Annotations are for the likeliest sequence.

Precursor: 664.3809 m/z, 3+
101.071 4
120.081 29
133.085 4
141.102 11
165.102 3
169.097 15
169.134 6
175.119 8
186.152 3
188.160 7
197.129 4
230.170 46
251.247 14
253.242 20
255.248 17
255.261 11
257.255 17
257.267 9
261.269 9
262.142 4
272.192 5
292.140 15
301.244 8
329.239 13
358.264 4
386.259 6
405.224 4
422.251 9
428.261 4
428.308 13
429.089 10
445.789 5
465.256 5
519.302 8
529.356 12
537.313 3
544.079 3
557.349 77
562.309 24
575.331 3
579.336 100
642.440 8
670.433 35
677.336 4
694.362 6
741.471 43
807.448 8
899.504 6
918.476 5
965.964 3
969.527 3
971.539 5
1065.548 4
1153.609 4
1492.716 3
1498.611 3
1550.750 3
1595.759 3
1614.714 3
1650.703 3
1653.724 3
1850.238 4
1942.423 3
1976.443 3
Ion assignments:
- y4, 579.336
- b3, 557.349
- tag ion, 230.170
- b5, 741.471
- b4, 670.433
- imm(F), 120.081
- y4-NH3, 562.309
- internal-AP, 169.097
- internal-PH[Carbamidomethyl], 292.140
- b2, 428.308
- b1, 329.239
- a3, 529.356
- internal-AP-CO, 141.102
- y1, 175.119
- a1, 301.244
- y6, 807.448
- a4, 642.440
- y5, 694.362
- y7-NH3, 918.476
- y3-NH3, 465.256
- imm(Q), 101.071
- y9, 1153.609
- y8-NH3, 1065.548
- internal-PH[Carbamidomethyl]L, 405.224
- y5-NH3, 677.336
Likeliest peptide: [TMT6plex]-VVEIAPAFQLDPH[Carbamidomethyl]LR
Certainty: fair, 75%

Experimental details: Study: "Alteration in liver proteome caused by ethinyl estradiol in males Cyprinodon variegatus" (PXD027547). Source species: Cyprinodon variegatus. Sample conditions: run type: fraction series; material: liver; sex: male; TMT mix: 5 ethinyl estradiol 100 ng/L pools and 5 solvent control (DMSO) pools; time: 7 days exposure. Digestion enzyme: trypsin. Data acquired on LTQ Orbitrap Elite.